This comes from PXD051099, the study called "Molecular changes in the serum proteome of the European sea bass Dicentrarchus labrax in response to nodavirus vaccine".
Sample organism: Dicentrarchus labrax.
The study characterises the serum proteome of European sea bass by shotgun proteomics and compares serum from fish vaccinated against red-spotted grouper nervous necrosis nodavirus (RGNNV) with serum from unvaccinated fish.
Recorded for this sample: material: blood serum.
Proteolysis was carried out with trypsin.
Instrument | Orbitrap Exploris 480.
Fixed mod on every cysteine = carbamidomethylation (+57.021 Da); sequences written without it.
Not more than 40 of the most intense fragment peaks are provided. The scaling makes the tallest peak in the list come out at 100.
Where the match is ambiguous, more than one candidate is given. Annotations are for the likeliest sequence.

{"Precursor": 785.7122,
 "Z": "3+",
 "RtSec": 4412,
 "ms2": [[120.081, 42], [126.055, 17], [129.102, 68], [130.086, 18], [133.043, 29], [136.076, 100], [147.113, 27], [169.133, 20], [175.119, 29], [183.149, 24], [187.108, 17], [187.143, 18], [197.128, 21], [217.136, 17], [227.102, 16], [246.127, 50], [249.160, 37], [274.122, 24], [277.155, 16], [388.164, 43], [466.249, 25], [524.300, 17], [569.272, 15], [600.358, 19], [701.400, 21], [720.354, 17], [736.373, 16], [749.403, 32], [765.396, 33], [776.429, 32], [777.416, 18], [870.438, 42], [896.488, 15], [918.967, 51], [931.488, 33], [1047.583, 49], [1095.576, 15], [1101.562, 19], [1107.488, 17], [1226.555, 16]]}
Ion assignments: 147.113 -> y1 +K | 187.108 -> y3++ +PE | 1101.562 -> y9 | 870.438 -> y15++ | 918.967 -> y16++ +P | 274.122 -> b2 +CL | 388.164 -> b3 +N | 129.102 -> y1-H2O | 130.086 -> y1-NH3 | 133.043 -> a1 | 246.127 -> a2
Putative peptide: CLNMPPPVVMDPTKELCPEK [90%]
Monoisotopic mass: 2354.1143 Da
Share of listed intensity explained: 34%
Cleavages seen: 7 of 19
Protein: Apolipoprotein M (A0A8C4EH70)
Organism: Dicentrarchus labrax
Measured neutral mass: 2354.115 Da
Stretches of unproven order: C1-L2, P6-D11, P12-C17, P18-E19